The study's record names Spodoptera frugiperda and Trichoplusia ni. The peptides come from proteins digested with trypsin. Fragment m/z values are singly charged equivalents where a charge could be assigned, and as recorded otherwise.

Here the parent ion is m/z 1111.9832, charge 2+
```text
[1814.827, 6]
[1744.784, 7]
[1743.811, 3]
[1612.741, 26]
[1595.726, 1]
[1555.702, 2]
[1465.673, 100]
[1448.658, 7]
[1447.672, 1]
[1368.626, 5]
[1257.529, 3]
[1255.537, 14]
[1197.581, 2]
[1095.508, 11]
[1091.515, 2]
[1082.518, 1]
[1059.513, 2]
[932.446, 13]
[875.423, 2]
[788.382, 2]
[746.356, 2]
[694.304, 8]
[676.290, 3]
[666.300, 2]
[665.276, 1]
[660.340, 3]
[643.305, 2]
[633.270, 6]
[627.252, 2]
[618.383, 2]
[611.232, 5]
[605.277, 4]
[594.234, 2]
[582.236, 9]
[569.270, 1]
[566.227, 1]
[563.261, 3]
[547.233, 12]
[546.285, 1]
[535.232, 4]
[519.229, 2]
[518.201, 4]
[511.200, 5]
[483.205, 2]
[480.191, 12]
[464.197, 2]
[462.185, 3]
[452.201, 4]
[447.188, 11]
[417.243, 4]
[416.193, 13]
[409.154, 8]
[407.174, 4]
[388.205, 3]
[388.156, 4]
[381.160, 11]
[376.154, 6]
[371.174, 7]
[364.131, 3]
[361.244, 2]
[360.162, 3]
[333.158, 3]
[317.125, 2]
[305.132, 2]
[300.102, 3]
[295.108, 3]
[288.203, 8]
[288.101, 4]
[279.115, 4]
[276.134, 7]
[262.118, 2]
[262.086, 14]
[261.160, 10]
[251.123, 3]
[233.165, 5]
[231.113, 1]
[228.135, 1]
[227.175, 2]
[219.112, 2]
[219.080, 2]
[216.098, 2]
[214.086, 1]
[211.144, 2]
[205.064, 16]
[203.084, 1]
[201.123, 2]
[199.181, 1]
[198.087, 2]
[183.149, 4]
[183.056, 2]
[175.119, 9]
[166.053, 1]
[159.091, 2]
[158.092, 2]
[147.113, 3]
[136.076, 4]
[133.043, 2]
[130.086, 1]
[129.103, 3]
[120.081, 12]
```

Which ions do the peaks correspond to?
120.081: imm. F
133.043: imm. C(cam)
136.076: imm. Y
158.092: y(1)-NH3
175.119: y(1)
183.149: internal PI-CO
198.087: b(3)-CH4SO
203.084: internal AM
205.064: b(2)
211.144: internal PI
216.098: internal SQ
219.112: internal FA
251.123: internal MF-CO
262.086: b(3)
262.118: internal GGF
276.134: internal GFA
279.115: internal MF
288.203: y(2)
333.158: internal GGFA
371.174: internal PIC(cam)
381.160: a(4)
407.174: internal GFAM
409.154: b(4)
416.193: b(5)-CH4SO
417.243: y(3)
462.185: b(5)-H2O
480.191: b(5)
546.285: y(4)
547.233: b(6)-CH4SO
611.232: b(6)
643.305: y(5)-NH3
694.304: b(7)-CH4SO
788.382: y(6)
875.423: y(7)
932.446: y(8)
1095.508: y(9)
1255.537: y(10)
1368.626: y(11)
1447.672: y(12)-H2O
1448.658: y(12)-NH3
1465.673: y(12)
1595.726: y(13)-NH3
1612.741: y(13)
1814.827: y(15)

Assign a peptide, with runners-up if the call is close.
M(ox)GGFAMFPIC(cam)YGSQNEELR
Certainty: 99%

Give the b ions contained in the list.
b2, b3, b4, b5 and b6.

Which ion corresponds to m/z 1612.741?
The ion y(13) accounts for m/z 1612.741: the last 13 residues (FPICYGSQNEELR), charge 1+.

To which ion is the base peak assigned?
Ion y(12) is the peak at m/z 1465.673: the last 12 residues (PICYGSQNEELR), charge 1+.